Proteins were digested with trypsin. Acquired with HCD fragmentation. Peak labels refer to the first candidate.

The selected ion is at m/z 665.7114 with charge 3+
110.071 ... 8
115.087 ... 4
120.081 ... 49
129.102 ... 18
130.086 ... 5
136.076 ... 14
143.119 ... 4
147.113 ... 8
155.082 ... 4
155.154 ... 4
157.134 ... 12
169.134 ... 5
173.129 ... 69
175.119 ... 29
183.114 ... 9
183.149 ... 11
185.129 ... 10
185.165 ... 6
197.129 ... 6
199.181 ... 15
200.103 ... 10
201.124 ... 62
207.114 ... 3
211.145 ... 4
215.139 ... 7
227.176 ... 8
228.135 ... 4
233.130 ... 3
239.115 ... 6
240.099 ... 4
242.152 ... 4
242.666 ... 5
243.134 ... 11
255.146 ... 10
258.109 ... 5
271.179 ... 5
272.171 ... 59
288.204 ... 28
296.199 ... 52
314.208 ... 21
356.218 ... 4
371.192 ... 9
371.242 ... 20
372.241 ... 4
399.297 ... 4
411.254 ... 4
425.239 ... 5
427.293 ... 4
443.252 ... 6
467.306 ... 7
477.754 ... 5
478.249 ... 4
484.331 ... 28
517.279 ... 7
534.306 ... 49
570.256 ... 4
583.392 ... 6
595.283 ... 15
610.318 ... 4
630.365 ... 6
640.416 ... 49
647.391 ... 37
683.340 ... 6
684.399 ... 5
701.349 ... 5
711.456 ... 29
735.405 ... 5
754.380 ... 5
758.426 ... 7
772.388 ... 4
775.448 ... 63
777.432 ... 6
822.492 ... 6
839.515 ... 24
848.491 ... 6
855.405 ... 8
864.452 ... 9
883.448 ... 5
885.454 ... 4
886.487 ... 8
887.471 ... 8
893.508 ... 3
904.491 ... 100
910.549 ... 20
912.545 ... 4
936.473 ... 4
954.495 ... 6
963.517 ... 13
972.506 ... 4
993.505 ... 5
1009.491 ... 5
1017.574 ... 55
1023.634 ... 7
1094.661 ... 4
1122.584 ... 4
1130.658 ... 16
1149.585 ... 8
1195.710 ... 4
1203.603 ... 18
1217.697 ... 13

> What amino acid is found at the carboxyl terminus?
The residue is arginine (R).

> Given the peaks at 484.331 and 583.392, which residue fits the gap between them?
Observed difference: 99.061. Matching residue: valine (V). Residue mass: 99.068.

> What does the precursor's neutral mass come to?
1994.112 Da = 3 × (m/z − 1.00728).

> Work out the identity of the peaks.
173.13 (a2), 175.12 (y1), 183.11 (b2-H2O), 201.12 (b2), 228.14 (internal-AGV), 242.67 (y4++), 271.18 (y2-NH3), 288.20 (y2), 296.20 (internal-VPV), 484.33 (y4), 583.39 (y5), 640.42 (y6), 711.46 (y7), 822.49 (y8-NH3), 839.52 (y8), 883.45 (b9-H2O), 910.55 (y9), 954.50 (b10-H2O), 972.51 (b10), 1023.63 (y10), 1094.66 (y11), 1195.71 (y12)

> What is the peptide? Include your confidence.
TVAITDQATALAQAGVPVIR [0.95]
Probable co-eluting peptide: LSLLEQIYVPR (2+), giving 272.17 (y2), 314.21 (b3), 371.24 (y3), 427.29 (b4), 534.31 (y4), 647.39 (y5), 684.40 (b6), 775.45 (y6), 904.49 (y7), 1017.57 (y8), 1130.66 (y9), 1217.70 (y10)